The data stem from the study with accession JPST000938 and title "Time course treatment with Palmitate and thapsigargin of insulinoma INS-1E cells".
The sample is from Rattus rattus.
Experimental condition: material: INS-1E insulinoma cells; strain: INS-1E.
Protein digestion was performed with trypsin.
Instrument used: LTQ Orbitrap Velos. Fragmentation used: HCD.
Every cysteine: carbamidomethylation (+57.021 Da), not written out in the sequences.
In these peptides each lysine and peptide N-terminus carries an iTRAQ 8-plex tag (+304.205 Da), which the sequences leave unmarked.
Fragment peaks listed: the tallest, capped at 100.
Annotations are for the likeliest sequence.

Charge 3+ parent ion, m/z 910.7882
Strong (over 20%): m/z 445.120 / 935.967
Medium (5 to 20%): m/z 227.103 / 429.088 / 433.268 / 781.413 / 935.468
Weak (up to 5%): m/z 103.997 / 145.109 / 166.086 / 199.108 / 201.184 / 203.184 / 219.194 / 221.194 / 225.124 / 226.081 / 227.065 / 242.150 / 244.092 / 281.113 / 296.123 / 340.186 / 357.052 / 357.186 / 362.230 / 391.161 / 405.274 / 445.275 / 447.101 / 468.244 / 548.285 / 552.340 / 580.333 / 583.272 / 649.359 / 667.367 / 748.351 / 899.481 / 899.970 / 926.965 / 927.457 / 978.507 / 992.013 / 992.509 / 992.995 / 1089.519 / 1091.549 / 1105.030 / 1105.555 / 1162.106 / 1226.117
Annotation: 935.967 b14(2+) isotope; 935.468 b14(2+); 781.413 b5; 433.268 b2; 166.086 y1; 391.161 y3-18; 580.333 b3; 362.230 b1; 992.509 b15(2+) isotope; 583.272 internal PELQD; 340.186 internal IPE; 281.113 y2; 548.285 internal DLYR; 748.351 y6; 992.013 b15(2+); 667.367 b4; 468.244 internal PELQ; 405.274 a2; 927.457 y15(2+) isotope; 1105.030 b17(2+); 992.995 b15(2+) 2nd isotope; 649.359 b4-18; 552.340 a3; 926.965 y15(2+)
Ranked matches: {"GAFSNPESLDLYRDIPELQDF": 0.99}
Precursor error: -2.3 ppm
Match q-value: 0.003
Protein match: Acetoacetyl-CoA synthetase (Aacs, Q9JMI1)
Order not shown by the fragments: E7-D14, P16-E17, L18-Q19